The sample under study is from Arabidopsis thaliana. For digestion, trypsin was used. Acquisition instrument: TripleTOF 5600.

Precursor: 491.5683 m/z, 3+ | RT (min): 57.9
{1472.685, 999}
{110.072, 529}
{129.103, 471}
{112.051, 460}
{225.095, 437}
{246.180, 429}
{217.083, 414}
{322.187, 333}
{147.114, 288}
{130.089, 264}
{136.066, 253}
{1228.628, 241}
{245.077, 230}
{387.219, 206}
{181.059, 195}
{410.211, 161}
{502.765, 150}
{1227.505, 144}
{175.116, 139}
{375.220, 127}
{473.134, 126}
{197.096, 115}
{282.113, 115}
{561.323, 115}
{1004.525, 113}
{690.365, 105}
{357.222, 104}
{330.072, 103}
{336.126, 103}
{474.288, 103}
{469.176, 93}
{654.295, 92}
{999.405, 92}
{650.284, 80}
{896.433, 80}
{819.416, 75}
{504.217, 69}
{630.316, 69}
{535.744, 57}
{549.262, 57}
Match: DESHGKEESVEVK (prob. 0.99)
Mods: none
Molecular formula: C60H97N17O26
Monoisotopic mass: 1471.6791 Da
Error: +2.7 ppm
Matched intensity: 60%
Bond coverage: 9 of 12
Neutral mass: 1471.683 Da
Order not shown by the fragments: D1-E2, S3-H4, G5-K6
Ion assignments: 147.114 y_1, 246.180 y_2, 375.220 y_3, 474.288 y_4, 561.323 y_5, 690.365 y_6, 819.416 y_7, 410.211 y_7²⁺, 1004.525 y_9, 502.765 y_9²⁺, 1228.628 y_11, 245.077 b_2, 469.176 b_4, 654.295 b_6, 999.405 b_9, 1227.505 b_11, 129.103 y_1-H2O, 217.083 a_2, 1472.685 p, 110.072 H immonium